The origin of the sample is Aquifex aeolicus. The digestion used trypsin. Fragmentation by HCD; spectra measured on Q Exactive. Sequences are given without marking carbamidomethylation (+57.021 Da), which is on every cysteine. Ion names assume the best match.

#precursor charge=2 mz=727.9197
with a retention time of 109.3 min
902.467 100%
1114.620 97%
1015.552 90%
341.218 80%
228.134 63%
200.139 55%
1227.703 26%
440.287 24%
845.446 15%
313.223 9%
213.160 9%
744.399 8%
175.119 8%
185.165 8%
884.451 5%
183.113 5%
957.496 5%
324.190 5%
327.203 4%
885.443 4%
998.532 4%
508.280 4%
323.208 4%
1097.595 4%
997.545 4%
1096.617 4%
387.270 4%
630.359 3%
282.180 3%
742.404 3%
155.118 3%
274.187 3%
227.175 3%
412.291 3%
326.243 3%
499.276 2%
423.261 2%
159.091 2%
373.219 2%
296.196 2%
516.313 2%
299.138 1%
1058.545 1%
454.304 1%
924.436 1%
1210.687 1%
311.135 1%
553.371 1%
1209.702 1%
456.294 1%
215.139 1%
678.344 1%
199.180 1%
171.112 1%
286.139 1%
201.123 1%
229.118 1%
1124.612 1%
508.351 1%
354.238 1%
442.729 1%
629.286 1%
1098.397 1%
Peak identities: 175.119 -> y1+ +R; 274.187 -> y2+ +V; 387.270 -> y3+ +I; 516.313 -> y4+ +E; 630.359 -> y5+ +N; 744.399 -> y6+ +N; 845.446 -> y7+ +T; 902.467 -> y8+ +G; 1015.552 -> y9+ +I; 508.280 -> y9++; 1114.620 -> y10+ +V; 1227.703 -> y11+ +I; 228.134 -> b2+ +NL; 341.218 -> b3+ +I; 440.287 -> b4+ +V; 553.371 -> b5+ +I; 884.451 -> y8-H2O+; 885.443 -> y8-NH3+; 442.729 -> y8-H2O++; 997.545 -> y9-H2O+; 998.532 -> y9-NH3+; 499.276 -> y9-H2O++; 1096.617 -> y10-H2O+; 1097.595 -> y10-NH3+; 1209.702 -> y11-H2O+; 1210.687 -> y11-NH3+; 323.208 -> b3-H2O+; 324.190 -> b3-NH3+; 423.261 -> b4-NH3+; 200.139 -> a2+; 313.223 -> a3+; 412.291 -> a4+; 171.112 -> int. IG; 185.165 -> int. IV-CO; 199.180 -> int. LI-CO; 213.160 -> int. IV; 227.175 -> int. LI; 326.243 -> int. LIV
Interpretation: NLIVIGTNNEIVR [0.99]
Elemental formula: C63H111N19O20; Calculated monoisotopic mass: 1453.8253 Da; Error: -0.3 ppm; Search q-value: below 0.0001; Source protein: Uncharacterized protein aq_2175 (aq_2175, O67924); Residues: 112-124; Species: Aquifex aeolicus